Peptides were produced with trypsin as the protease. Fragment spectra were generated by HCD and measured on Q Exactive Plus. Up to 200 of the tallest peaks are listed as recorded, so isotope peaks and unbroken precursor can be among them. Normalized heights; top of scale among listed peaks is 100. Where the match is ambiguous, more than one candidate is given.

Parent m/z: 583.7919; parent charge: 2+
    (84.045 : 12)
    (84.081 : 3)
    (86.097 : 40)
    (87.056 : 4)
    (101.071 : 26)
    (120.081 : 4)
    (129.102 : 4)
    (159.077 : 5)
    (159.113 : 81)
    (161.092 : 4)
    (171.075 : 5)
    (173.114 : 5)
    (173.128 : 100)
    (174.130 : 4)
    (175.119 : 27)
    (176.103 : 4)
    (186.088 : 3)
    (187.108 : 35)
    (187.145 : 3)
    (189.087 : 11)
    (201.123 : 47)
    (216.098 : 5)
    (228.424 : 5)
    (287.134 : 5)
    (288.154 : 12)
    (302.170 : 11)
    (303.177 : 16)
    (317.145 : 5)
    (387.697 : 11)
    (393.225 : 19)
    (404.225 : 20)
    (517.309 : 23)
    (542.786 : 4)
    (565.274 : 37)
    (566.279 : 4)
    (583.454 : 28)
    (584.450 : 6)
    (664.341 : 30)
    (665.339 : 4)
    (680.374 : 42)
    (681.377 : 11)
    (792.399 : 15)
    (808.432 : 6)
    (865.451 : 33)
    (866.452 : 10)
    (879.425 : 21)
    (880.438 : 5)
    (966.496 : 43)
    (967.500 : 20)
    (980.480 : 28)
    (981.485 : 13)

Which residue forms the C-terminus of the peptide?
R = arginine.

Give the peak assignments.
175.12,y1
393.23,y3
565.27,y5
664.34,y6
792.40,y7
879.43,y8
980.48,y9
187.11,b2
288.15,b3
387.70,y7-H2O^2
159.11,a2
317.15,internal TSQ
84.05,Imm-Q-NH3
101.07,Imm-Q
120.08,Imm-F
566.28,y5 iso1
665.34,y6 iso1
981.49,y9 iso1

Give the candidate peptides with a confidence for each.
SVTSQVGDAFR (99%)
Further peaks fit a co-eluting peptide: SLTGQYLTGAR [z=2] - b2 201.12, b3 302.17, y3 303.18, y4 404.23, y5 517.31, y6 680.37, y7 808.43, y8 865.45, y9 966.50